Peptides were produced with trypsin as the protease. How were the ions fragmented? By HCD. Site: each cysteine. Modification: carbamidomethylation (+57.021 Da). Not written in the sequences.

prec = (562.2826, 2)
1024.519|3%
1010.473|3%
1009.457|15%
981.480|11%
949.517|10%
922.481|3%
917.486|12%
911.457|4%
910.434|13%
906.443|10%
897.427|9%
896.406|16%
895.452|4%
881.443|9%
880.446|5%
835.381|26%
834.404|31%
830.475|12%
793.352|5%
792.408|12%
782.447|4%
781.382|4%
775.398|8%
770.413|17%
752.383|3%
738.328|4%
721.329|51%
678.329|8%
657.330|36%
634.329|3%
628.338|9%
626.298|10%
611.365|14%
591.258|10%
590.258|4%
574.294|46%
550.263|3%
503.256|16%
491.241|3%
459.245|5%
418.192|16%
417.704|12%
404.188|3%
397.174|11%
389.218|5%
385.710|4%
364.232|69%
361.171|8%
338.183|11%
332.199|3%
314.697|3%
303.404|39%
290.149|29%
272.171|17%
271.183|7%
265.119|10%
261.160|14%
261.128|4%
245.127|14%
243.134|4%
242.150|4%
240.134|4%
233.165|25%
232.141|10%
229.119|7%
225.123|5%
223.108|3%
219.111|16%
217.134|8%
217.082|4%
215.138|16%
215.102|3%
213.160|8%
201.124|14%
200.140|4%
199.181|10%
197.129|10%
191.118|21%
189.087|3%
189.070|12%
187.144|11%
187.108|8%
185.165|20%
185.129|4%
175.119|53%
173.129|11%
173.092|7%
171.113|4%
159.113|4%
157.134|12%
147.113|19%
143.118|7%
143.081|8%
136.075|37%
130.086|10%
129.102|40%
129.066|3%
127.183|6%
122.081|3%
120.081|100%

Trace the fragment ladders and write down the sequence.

Since the precursor at m/z 562.2826 has charge 2+, its neutral mass is 1122.551 Da.

y series, C-terminal end first, starting from the mass of water plus a proton (19.018):
y1 175.119: +156.101 = R
y3 389.218: +214.099 = a mass that would fit D + V
y4 503.256: +114.038 = N
y5 574.294: +71.038 = A
y6 721.329: +147.035 = M(+15.99)
y8 981.480: +260.151 = a mass that would fit F + L/I
Beyond the last y ion, up to the whole peptide (MH+): 142.08 = a gap consistent with A + A

The b series is read from the N-terminus and starts from a proton (1.007):
b2 143.081: +142.074 = a gap consistent with A + A
b3 290.149: +147.068 = F
b5 550.263: +260.114 = a mass that would fit L/I + M(+15.99), or P + Y
b 834.404: +284.141 = a mass that would fit F + H, or Q + R
The last b ion falls 271.14 short of MH+ minus water, which corresponds to a mass that would fit D + R

Joining the ladders at b 290.149 and y 721.329: 113.09 = L/I
Joining the ladders at b 834.404 and y 389.218: 99.06 = V
Joining the ladders at b 834.404 and y 175.119: 115.04 = D

Combined: <gap 142.074>FLM(+15.99)ANVDR. These steps give only the mass of each gap. Mass does not tell L from I, so L stands for either.

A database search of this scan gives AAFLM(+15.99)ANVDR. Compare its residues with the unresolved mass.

The gap of 142.074 is AA, calculated 142.074.
Total: 1122.549 Da calculated, 1122.551 Da from the precursor.

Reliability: confident, 99%
Ions assigned: 175.12 y1 +R; 389.22 y3 +VD; 503.26 y4 +N; 574.29 y5 +A; 721.33 y6 +M(+15.99); 361.17 y6²⁺; 417.70 y7²⁺ +L; 981.48 y8 +F; 491.24 y8²⁺; 143.08 b2 +AA; 290.15 b3 +F; 550.26 b5 +LM(+15.99); 834.40 b8 +ANV; 657.33 y6-CH4SO; 770.41 y7-CH4SO; 385.71 y7-CH4SO²⁺; 917.49 y8-CH4SO; 459.25 y8-CH4SO²⁺; 120.08 F immonium